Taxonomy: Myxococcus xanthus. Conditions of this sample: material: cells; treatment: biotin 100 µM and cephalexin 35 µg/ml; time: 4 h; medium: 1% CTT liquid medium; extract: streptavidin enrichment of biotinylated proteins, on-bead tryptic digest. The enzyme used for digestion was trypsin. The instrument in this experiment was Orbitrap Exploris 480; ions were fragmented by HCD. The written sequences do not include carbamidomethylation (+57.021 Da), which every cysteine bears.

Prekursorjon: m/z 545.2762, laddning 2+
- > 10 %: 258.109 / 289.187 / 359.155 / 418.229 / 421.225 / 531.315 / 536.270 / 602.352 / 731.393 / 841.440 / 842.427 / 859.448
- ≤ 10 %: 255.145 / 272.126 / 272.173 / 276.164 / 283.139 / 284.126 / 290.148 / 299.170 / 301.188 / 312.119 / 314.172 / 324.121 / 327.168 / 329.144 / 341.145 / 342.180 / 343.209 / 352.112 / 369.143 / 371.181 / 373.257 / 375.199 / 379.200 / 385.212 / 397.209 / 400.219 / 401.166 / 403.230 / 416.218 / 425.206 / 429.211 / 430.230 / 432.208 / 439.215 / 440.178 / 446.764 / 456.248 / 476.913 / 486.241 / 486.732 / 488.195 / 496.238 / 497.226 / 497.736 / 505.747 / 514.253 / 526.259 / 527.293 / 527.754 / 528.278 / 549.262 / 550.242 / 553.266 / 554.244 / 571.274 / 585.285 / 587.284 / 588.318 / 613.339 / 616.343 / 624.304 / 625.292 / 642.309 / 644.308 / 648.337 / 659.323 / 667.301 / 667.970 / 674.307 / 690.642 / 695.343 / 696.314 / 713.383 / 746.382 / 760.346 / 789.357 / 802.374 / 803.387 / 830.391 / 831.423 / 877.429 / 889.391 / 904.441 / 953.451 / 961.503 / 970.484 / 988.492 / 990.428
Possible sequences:
1) TEQEAIEAAK [99%]
Modified residues: none; Molecular formula: C45H76N12O19; Theoretical neutral mass: 1088.5350 Da; Error: +2.6 ppm; Explained intensity: 64%; Bonds covered: 7 of 9; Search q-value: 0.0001; Measured neutral mass: 1088.538 Da; Residues the ladder does not order: A8-K10
What each peak is: y3 at 289.187, y4 at 418.229, y5 at 531.315, y6 at 602.352, y7 at 731.393, y8 at 859.448, y8++ at 430.230, y9 at 988.492, b3 at 359.155, b4 at 488.195, y4-H2O at 400.219, y7-H2O at 713.383, y8-H2O at 841.440, y8-NH3 at 842.427, y8-H2O++ at 421.225, y9-H2O at 970.484, y9-NH3++ at 486.241, b3-H2O at 341.145, p-H2O++ at 536.270, internal EQ at 258.109, internal EAA at 272.126, internal EAI at 314.172, internal QEA at 329.144